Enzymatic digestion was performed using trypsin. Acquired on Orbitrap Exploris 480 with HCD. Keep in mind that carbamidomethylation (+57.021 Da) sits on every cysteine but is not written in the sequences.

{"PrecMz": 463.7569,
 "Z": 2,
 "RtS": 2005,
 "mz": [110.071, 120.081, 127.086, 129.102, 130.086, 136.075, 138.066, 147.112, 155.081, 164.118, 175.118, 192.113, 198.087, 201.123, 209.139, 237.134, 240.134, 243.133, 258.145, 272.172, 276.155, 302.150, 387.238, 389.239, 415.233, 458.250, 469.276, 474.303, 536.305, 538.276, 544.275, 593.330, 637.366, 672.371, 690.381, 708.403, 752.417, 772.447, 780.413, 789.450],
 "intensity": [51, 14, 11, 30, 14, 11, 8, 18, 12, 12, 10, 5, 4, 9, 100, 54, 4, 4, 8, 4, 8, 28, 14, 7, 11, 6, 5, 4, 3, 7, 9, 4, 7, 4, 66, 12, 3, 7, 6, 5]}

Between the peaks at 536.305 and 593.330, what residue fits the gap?
The distance between the peaks is 57.025, which fits the residue mass of glycine (G), 57.021.

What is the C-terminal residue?
That is lysine (K).

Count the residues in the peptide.
The peptide is 8 residues long.

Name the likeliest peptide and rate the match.
HVPGFIEK (prob. 0.99)

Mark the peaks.
y1	147.112
y2	276.155
y3	389.239
y4	536.305
y5	593.330
y6	690.381
y7	789.450
b2	237.134
b5	538.276
y1-H2O	129.102
y1-NH3	130.086
y2-H2O	258.145
y6-H2O	672.371
a2	209.139
int(PG-CO)	127.086
int(PG)	155.081
int(IE)	243.133
int(PGF)	302.150
int(PGFI)	415.233
int(PGFIE)	544.275
imm H	110.071
imm F	120.081

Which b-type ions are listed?
b2 and b5.

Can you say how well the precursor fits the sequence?
By calculation the m/z is 463.7584, which means an error of -3.1 ppm.